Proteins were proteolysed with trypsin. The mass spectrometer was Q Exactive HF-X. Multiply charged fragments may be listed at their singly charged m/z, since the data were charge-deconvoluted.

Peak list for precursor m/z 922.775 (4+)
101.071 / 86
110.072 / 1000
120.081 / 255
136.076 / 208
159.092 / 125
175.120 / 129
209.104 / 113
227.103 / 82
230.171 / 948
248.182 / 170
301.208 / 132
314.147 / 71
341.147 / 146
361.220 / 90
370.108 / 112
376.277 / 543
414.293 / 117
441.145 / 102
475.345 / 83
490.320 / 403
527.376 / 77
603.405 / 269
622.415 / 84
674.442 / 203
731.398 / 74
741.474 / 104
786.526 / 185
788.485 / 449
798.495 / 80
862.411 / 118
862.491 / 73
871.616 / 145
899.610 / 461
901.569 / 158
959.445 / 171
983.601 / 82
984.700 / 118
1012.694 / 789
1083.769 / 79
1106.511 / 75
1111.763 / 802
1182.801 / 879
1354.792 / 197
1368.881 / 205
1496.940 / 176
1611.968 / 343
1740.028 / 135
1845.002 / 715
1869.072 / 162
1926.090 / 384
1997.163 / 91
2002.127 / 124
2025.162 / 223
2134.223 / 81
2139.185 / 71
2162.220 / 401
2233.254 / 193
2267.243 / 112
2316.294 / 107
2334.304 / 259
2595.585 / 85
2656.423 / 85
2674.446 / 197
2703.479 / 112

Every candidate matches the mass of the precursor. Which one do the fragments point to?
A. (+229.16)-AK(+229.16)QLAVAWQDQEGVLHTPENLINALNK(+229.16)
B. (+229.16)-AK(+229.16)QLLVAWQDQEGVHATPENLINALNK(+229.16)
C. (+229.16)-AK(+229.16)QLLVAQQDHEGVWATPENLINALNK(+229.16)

B.

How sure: very strong
Annotation:
110.072 H immonium
230.171 tag ion
1182.801 b7
1111.763 b6
1012.694 b5
376.277 y1
899.610 b4
788.485 y5
490.320 y2
2162.220 b15
1926.090 b13
1611.968 b10
603.405 y3
2334.304 b17
2025.162 b14
1368.881 b8
674.442 y4
2674.446 b20
1354.792 y10
2233.254 b16
786.526 b3
1496.940 b9
1869.072 b12
901.569 y6
341.147 internal PEN
871.616 a4
1740.028 b11
301.208 b1
159.092 W immonium
984.700 a5
209.104 internal HA
2316.294 b17-H2O
1997.163 a14
101.071 Q immonium
2656.423 b20-H2O
227.103 internal PE
2134.223 a15
1083.769 a6